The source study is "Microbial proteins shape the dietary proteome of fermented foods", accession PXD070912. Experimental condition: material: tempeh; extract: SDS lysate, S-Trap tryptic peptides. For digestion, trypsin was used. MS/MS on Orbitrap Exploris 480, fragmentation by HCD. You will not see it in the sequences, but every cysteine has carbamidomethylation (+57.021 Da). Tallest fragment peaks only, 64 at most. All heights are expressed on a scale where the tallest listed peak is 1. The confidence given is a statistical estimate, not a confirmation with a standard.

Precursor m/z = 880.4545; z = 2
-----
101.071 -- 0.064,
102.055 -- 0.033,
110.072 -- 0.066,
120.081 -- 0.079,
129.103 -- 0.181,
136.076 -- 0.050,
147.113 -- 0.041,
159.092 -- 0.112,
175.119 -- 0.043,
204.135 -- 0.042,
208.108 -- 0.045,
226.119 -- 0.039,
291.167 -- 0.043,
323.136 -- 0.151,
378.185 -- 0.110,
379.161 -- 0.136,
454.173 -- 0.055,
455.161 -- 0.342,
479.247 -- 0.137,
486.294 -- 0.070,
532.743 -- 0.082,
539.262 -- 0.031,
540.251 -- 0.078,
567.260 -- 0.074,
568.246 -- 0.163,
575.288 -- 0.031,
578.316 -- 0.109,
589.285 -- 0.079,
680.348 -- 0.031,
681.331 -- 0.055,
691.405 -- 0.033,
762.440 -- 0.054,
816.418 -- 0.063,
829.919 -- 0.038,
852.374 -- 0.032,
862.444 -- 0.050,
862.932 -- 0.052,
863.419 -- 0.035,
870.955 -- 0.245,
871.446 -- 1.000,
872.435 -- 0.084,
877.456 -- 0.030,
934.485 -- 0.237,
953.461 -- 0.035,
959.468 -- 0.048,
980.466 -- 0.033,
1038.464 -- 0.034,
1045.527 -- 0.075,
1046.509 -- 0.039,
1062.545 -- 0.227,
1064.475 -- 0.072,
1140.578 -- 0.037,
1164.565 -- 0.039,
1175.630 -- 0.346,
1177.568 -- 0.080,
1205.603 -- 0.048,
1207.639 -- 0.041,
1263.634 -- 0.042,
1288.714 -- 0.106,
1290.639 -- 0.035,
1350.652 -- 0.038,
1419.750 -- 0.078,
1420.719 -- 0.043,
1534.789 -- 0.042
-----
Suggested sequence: QPN[Deamidated]MILQGDAIVTSSGK [98%]
Mods: deamidation on N3
Elemental formula: C74H126N20O27S
Measured neutral mass: 1758.894 Da
Order taken from the database: G8-D9, T13-S14
Assigned peaks: y1 at 147.11 | y2 at 204.14 | y3 at 291.17 | y5 at 479.25 | y6 at 578.32 | y7 at 691.41 | y8 at 762.44 | y10 at 934.49 | y11 at 1062.55 | y12 at 1175.63 | y13 at 1288.71 | y14 at 1419.75 | y15 at 1534.79 | y16(2+) at 816.42 | b2 at 226.12 | y1-18 at 129.10 | y11-17 at 1045.53 | b2-18 at 208.11 | b3-18 at 323.14 | b4-18 at 454.17 | b4-17 at 455.16 | b5-18 at 567.26 | b5-17 at 568.25 | b6-18 at 680.35 | b6-17 at 681.33 | b11-18 at 1164.57 | b12-18 at 1263.63 | a1 at 101.07 | precursor-18(2+) at 871.45